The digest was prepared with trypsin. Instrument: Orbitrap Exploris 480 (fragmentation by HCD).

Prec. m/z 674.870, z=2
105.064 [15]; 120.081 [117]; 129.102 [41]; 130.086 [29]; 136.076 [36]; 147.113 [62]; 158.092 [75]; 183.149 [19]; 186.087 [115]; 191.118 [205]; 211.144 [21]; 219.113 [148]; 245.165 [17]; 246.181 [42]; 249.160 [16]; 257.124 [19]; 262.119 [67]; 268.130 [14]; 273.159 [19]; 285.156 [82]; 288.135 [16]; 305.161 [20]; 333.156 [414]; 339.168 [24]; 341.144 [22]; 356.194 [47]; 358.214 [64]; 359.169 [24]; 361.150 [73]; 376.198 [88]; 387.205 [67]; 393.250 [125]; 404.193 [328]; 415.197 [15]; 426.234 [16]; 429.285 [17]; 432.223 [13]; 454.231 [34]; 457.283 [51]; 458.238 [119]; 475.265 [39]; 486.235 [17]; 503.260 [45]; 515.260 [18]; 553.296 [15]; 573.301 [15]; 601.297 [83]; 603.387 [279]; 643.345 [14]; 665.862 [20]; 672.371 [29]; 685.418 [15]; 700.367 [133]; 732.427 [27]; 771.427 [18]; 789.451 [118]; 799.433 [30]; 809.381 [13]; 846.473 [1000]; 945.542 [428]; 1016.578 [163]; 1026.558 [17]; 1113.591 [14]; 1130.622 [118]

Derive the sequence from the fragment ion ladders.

The precursor's neutral mass is 1347.725 Da, given m/z 674.870 and charge 2+.

Reading from the C-terminal end, the y series starts at water plus a proton (19.018):
y1 147.113: +128.095 = K
y2 246.181: +99.068 = V
y3 393.250: +147.069 = F
y5 603.387: +210.137 = a gap consistent with L/I + P
y6 732.427: +129.040 = E
y7 789.451: +57.024 = G
y8 846.473: +57.022 = G
y9 945.542: +99.069 = V
y10 1016.578: +71.036 = A
y11 1130.622: +114.044 = N
Delta mass, final y ion to intact peptide (MH+): 218.11 = a gap consistent with A + F

We read the b series from the N-terminus, starting from a proton (1.007):
b2 219.113: +218.106 = a gap consistent with A + F
b3 333.156: +114.043 = N
b4 404.193: +71.037 = A
b5 503.260: +99.067 = V

The steps fix [gap 218.106]NAVGGE[gap 210.137]FVK, where a mass stands for residues that they leave open.

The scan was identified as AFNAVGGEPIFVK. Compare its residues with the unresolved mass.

Gap 218.106 -> AF (218.106)
Gap 210.137 -> PI (210.137)
Whole peptide: calculated 1347.719 Da, measured 1347.725.

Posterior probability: 0.99
Fragment matches: 147.113 = y1, 246.181 = y2, 393.250 = y3, 603.387 = y5, 732.427 = y6, 789.451 = y7, 846.473 = y8, 945.542 = y9, 1016.578 = y10, 1130.622 = y11, 219.113 = b2, 333.156 = b3, 404.193 = b4, 503.260 = b5, 129.102 = y1-18, 130.086 = y1-17, 1113.591 = y11-17, 486.235 = b5-17, 191.118 = a2, 305.161 = a3, 376.198 = a4, 475.265 = a5, 665.862 = precursor-18(2+), 158.092 = NA-28 internal, 183.149 = PI-28 internal, 186.087 = NA internal, 211.144 = PI internal, 262.119 = FN internal, 285.156 = NAV internal, 341.144 = GGEP internal, 358.214 = PIF internal, 432.223 = FNAV internal, 457.283 = PIFV internal, 120.081 = F immonium